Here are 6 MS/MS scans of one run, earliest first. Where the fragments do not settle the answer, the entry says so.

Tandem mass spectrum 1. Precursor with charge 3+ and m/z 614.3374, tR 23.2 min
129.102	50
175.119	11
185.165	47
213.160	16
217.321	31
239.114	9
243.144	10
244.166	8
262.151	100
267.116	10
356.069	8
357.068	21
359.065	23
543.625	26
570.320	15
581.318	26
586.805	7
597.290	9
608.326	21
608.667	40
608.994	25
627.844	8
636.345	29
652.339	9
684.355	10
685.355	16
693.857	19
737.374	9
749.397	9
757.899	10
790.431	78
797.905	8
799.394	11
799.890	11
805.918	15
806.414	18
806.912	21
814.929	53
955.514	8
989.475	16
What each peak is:
m/z 262.151: y2
m/z 790.431: b14 2+
m/z 814.929: y14 2+
m/z 185.165: a2
m/z 608.667: p-NH3 3+
m/z 636.345: y11 2+
m/z 581.318: y15 3+
m/z 608.326: p-H2O 3+
m/z 806.912: y14-NH3 2+ 13C
m/z 693.857: y12 2+
m/z 806.414: y14-NH3 2+
m/z 213.160: b2
m/z 570.320: b5
m/z 805.918: y14-H2O 2+
m/z 175.119: y1
m/z 757.899: y13 2+
m/z 243.144: int(NK)
m/z 749.397: y13-NH3 2+
m/z 586.805: y10 2+
Best candidate: VINKDVGIERSRPDSR
ID confidence: probable
Other possibilities: none
Mass error: -0.6 ppm
Share of listed intensity explained: 63%
Organism: Mus musculus

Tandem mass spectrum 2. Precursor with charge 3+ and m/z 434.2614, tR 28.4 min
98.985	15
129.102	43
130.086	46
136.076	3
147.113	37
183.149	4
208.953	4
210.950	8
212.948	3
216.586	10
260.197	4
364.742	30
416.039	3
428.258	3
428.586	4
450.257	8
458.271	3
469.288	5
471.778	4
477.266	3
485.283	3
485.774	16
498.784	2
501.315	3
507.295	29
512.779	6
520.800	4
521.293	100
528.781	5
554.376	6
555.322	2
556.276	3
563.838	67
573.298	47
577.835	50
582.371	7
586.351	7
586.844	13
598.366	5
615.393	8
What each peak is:
m/z 521.293: b10 2+
m/z 563.838: y11-H2O 2+
m/z 577.835: b11 2+
m/z 573.298: b5
m/z 130.086: y1-NH3
m/z 129.102: y1-H2O
m/z 147.113: y1
m/z 364.742: y7 2+
m/z 507.295: y10-H2O 2+
m/z 485.774: b9 2+
m/z 450.257: b8 2+
m/z 615.393: y6
m/z 512.779: b10-NH3 2+
m/z 598.366: y6-NH3
m/z 260.197: y2
m/z 428.586: p-NH3 3+
m/z 556.276: b5-NH3
m/z 428.258: p-H2O 3+
m/z 477.266: b9-NH3 2+
m/z 458.271: b4
Best candidate: RLTSDLGRAAIK
ID confidence: secure
Other possibilities: none
Mass error: +0.1 ppm
Share of listed intensity explained: 82%
Organism: Mus musculus

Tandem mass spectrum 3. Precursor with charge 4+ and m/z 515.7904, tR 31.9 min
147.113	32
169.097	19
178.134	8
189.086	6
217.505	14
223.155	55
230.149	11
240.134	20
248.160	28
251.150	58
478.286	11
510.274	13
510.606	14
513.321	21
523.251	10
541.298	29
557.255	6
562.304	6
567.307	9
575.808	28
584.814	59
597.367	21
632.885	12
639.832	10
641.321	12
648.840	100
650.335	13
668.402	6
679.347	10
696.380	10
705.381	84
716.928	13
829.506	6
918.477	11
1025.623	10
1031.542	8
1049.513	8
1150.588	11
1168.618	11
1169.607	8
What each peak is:
m/z 147.113: y1
m/z 513.321: y9 2+
m/z 597.367: y11 2+
m/z 716.928: y14 2+
m/z 632.885: y12 2+
m/z 478.286: y14 3+
m/z 1025.623: y9
m/z 668.402: y13 2+
m/z 189.086: a2
m/z 557.255: b6
m/z 829.506: y7
Best candidate: SETAPAAPAAPAPVEKTPVKK
ID confidence: probable
Other possibilities: none
Mass error: +0.6 ppm
Share of listed intensity explained: 18%
Organism: Mus musculus

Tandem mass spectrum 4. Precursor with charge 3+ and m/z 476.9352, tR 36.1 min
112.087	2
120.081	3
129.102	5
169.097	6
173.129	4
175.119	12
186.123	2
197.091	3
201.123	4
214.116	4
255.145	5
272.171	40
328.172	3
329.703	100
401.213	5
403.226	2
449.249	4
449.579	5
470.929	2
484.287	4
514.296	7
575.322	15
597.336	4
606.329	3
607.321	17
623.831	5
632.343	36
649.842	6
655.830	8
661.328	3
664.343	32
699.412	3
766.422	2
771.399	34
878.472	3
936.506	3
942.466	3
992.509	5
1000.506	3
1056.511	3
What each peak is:
m/z 329.703: y5 2+
m/z 771.399: b7
m/z 175.119: y1
m/z 649.842: y11-NH3 2+
m/z 173.129: a2
m/z 484.287: int(IDVR)
m/z 201.123: b2
m/z 606.329: y10-NH3 2+
m/z 470.929: p-H2O 3+
m/z 112.087: imm. R-NH3
m/z 403.226: y3
Best candidate: LSGREIDVRIDR
ID confidence: uncertain
Other possibilities: ISGREIDVRLDR - uncertain
Probably mixed in: VNGRPLEM(+15.99)IEPR/3 at m/z 476.25, with b2 214.116, y2 272.171, y3 401.213, y4 514.296, b7 766.422, y8 1000.506

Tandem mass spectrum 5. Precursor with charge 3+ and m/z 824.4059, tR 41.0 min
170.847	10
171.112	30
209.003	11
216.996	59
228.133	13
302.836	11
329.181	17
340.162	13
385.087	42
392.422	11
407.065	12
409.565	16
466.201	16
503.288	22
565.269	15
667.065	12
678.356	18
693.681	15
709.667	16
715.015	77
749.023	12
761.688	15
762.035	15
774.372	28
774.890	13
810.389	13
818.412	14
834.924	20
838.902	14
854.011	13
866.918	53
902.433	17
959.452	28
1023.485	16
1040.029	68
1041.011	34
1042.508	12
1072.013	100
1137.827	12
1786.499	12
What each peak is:
m/z 1072.013: y23 2+
m/z 866.918: y18 2+
m/z 171.112: b2
m/z 959.452: y20 2+
m/z 774.372: y15 2+
m/z 503.288: y4
m/z 902.433: y19 2+
m/z 329.181: b4
m/z 1023.485: y22 2+
m/z 228.133: b3
Best candidate: AVGTPGANAGGAGPGISAM(+15.99)SRGDLSQR
ID confidence: probable
Other possibilities: none
Mass error: -1.0 ppm
Share of listed intensity explained: 34%
Organism: Mus musculus

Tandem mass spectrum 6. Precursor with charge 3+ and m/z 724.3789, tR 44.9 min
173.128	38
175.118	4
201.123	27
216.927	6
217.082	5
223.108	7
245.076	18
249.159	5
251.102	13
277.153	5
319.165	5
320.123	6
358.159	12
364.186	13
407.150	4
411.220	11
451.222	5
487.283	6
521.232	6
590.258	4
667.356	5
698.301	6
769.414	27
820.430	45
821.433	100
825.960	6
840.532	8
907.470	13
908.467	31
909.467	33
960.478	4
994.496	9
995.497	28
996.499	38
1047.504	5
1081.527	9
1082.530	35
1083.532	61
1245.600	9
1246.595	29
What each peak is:
m/z 769.414: y13 2+
m/z 245.076: b2
m/z 358.159: b3
m/z 840.532: y7
m/z 521.232: b4
m/z 487.283: y4
m/z 825.960: y14 2+
m/z 217.082: a2
Best candidate: DEIYIPLQDEDPKKPKDK
ID confidence: probable
Other possibilities: none
Mass error: -0.4 ppm
Share of listed intensity explained: 12%
Organism: Mus musculus
Probably mixed in: SLYSSSPGGAYVTR/2 at m/z 722.86, with y1 175.118, b2 201.123, b3 364.186, b4 451.222, y8 820.430, y10 994.496, y11 1081.527

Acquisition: The analysed material came from Mus musculus. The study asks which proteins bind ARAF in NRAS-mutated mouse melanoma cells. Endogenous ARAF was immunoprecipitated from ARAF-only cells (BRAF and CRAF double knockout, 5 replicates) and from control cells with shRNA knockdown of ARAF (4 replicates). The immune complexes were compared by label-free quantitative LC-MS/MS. Experimental condition: strain: NRAS-mutated mouse melanoma cells; material: cultured melanoma cells; medium: HAM F-12 with 10% fetal bovine serum; extract: anti-ARAF immunoprecipitation, on-bead tryptic digest. The sample was digested using trypsin. Spectra were acquired by HCD fragmentation; the instrument was Q Exactive HF-X.